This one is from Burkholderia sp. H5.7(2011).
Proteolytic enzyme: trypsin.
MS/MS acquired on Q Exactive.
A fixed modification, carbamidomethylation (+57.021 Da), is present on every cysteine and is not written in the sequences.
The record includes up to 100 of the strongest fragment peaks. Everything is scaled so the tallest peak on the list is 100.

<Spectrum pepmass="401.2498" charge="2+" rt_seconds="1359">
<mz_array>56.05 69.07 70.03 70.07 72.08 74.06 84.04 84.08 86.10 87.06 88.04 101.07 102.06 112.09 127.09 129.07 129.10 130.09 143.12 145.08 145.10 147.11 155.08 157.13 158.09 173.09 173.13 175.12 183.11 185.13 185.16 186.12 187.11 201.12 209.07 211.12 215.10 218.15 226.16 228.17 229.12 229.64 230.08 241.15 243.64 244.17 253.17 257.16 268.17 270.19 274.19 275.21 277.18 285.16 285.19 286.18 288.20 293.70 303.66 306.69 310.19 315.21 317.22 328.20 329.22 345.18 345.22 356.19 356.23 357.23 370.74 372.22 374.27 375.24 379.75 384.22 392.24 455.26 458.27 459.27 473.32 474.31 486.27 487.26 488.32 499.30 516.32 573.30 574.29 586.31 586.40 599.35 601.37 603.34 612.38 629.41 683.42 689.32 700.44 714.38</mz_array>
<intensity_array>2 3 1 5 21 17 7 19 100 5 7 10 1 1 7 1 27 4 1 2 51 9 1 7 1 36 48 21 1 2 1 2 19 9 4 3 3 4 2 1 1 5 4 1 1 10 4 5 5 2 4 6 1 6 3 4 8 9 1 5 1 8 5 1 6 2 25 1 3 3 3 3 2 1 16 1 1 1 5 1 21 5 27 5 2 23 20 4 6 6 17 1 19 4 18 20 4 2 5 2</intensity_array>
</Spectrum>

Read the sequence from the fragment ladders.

The precursor's neutral mass is 800.485 Da, given m/z 401.2498 and charge 2+.

y series, read from the C-terminus, beginning at water plus a proton (19.018):
y1 175.12: +156.10 = R
y2 274.19: +99.07 = V
y3 345.22: +71.03 = A
y4 516.32: +171.10 = K(+43.01)
y5 629.41: +113.09 = L/I
y6 700.44: +71.03 = A
Spacing between the final y ion and MH+: 101.05 = T

In the b series, reading runs from the N-terminus and begins at a proton (1.007):
b2 173.09: +172.08 = maybe A + T; order not shown
b3 286.18: +113.09 = L/I

Peptide: TAIK[Carbamyl]AVR | calculated mass: 800.487 Da. The mass differences alone cannot distinguish L from I.

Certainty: 0.90
Interpreted peaks: {"y1": 175.12, "y2": 274.19, "y3": 345.22, "y4": 516.32, "y5": 629.41, "y5++": 315.21, "y6": 700.44, "b2": 173.09, "b3": 286.18, "y1-NH3": 158.09, "y2-NH3": 257.16, "y3-NH3": 328.20, "y4-NH3": 499.30, "y5-NH3": 612.38, "y5-NH3++": 306.69, "y6-NH3": 683.42, "b2-H2O": 155.08, "b3-H2O": 268.17, "a1": 74.06, "a2": 145.10, "p-H2O++": 392.24, "internal AI-CO": 157.13, "internal AI": 185.13, "internal IK[Carbamyl]": 285.19, "internal AIK[Carbamyl]": 356.23, "imm. V": 72.08, "imm. L/I": 86.10, "imm. R-NH3": 112.09}